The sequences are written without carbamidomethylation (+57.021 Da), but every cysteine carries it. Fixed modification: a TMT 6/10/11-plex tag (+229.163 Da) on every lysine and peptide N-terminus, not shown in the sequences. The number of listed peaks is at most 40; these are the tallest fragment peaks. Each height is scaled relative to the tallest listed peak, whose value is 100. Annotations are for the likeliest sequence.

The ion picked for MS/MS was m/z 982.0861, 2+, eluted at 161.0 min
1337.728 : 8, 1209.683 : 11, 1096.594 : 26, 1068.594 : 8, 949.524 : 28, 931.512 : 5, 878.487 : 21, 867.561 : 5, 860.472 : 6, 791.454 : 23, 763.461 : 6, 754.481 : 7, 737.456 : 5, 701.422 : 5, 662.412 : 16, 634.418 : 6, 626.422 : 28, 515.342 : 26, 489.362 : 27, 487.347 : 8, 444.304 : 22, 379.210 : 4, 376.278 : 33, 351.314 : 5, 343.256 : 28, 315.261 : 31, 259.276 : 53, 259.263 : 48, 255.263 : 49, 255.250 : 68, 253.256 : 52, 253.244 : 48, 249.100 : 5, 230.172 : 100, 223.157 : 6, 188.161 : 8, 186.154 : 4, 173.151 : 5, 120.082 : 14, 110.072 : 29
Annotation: Imm-H at 110.072; Imm-F at 120.082; intact tag at 230.172; a1 at 315.261; b1 at 343.256; y1 at 376.278; LQH internal at 379.210; b2 at 444.304; a3 at 487.347; y2 at 489.362; b3 at 515.342; y3 at 626.422; a4 at 634.418; b4 at 662.412; y4-NH3 at 737.456; y4 at 754.481; a5 at 763.461; b5 at 791.454; b6-H2O at 860.472; y5 at 867.561; b6 at 878.487; b7-H2O at 931.512; b7 at 949.524; a8 at 1068.594; b8 at 1096.594; b9 at 1209.683; b10 at 1337.728
Leading candidate: ITAFESAFLQHIK (strong)
PTMs: only the fixed ones | Elemental formula: C87[13C]8H149N19[15N]2O23 | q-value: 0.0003 | Protein match: ATP synthase subunit alpha (MGAL_10B056553, A0A8B6CRC1) | Neutral mass: 1962.158 Da

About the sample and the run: The sample under study is from Mytilus galloprovincialis. Recorded for this sample: material: oocytes; multiplexed conditions: seawater control, DMSO 1.5 M, ethylene glycol 1.5 M, each cryoprotectant with flash freezing or monitored slow freezing; fraction: 8. The digestion used trypsin. The mass spectrometer used for acquisition was LTQ Orbitrap Elite.